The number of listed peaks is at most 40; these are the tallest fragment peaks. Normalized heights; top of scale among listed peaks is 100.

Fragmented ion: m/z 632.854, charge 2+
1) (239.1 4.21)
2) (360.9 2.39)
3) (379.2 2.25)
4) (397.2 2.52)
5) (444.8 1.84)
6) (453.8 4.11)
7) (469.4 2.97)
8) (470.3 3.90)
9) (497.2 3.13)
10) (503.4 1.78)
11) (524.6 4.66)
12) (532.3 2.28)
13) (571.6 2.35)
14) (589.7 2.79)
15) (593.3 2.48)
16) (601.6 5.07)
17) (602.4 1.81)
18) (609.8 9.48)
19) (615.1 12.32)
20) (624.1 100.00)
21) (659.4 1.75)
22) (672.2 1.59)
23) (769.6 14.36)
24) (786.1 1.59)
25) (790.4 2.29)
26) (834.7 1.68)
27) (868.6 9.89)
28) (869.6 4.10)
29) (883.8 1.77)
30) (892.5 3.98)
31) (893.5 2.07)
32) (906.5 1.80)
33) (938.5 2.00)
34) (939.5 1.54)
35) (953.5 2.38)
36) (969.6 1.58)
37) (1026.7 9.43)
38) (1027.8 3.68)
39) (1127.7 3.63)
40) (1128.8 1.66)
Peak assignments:
868.6,y_8
1026.7,y_10 +GT
1127.7,y_11 +T
239.1,b_2 +HT
397.2,b_4 +GT
379.2,b_4-H2O
624.1,precursor-H2O^2
869.6,y_8+i
1027.8,y_10+i
1128.8,y_11+i
Leading candidate: HTGTPLAALVER 90%
PTMs: none | Monoisotopic mass: 1263.6935 Da | Share of listed intensity explained: 58% | Bonds covered: 3 of 11 | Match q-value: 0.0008 | Protein match: Uncharacterized protein (CHLRE_12g510550v5, A0A2K3D2L5) | Location: 644-655 | Organism: Chlamydomonas reinhardtii | Neutral mass: 1263.693 Da | Residues whose order the peaks leave open: G3-T4, P5-R12

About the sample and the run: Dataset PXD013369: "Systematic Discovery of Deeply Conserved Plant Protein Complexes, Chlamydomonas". The biological material was derived from Chlamydomonas reinhardtii. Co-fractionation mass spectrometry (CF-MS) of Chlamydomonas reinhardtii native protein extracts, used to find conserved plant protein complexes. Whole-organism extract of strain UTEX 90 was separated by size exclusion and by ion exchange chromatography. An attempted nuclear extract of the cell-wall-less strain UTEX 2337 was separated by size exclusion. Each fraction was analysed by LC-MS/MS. Conditions of this sample: run type: fraction series; strain: UTEX 2337 (cell wall-less); material: whole cells; extract: nuclear extract (CelLytic PN kit); method: size exclusion fractionation (BioSep-SEC-s4000), Orbitrap Fusion; fraction: 27. Proteolysis: trypsin. Fragment m/z values are accurate only to about 0.5.